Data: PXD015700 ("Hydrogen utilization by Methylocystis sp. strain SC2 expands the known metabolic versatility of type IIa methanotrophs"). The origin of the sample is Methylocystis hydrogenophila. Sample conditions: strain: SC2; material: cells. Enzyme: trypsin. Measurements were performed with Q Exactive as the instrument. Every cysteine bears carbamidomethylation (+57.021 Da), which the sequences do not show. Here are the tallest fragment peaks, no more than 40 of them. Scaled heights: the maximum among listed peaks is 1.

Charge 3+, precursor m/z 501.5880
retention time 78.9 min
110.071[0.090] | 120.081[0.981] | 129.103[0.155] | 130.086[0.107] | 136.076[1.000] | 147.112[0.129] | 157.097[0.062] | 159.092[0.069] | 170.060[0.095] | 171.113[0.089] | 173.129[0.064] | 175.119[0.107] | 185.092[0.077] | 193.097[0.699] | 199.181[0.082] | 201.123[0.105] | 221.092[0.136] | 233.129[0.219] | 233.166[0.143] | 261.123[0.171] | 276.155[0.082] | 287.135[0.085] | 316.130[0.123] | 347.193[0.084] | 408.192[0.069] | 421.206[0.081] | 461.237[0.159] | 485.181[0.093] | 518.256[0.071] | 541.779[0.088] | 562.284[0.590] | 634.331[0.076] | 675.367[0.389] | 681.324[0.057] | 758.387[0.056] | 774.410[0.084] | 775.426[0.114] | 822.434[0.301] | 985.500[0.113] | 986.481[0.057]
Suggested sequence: GYLSPYFITNAEK - 0.99
Formula: C71H103N15O21
Theoretical neutral mass: 1501.7453 Da
Mass error: -2.1 ppm
Bonds covered: 10 of 12
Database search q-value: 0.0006
Peak labels: 136.076 = immonium Y, 120.081 = immonium F, 193.097 = a2, 562.284 = y5, 675.367 = y6, 822.434 = y7, 233.129 = internal PY-CO, 261.123 = internal PY, 461.237 = y4, 129.103 = y1-H2O, 221.092 = b2, 147.112 = y1, 985.500 = y8, 130.086 = y1-NH3, 201.123 = internal LS, 541.779 = y9²⁺, 287.135 = internal TNA, 347.193 = y3, 276.155 = y2, 421.206 = b4, 185.092 = internal SP, 518.256 = b5, 408.192 = internal PYF, 173.129 = internal LS-CO, 157.097 = internal SP-CO, 681.324 = b6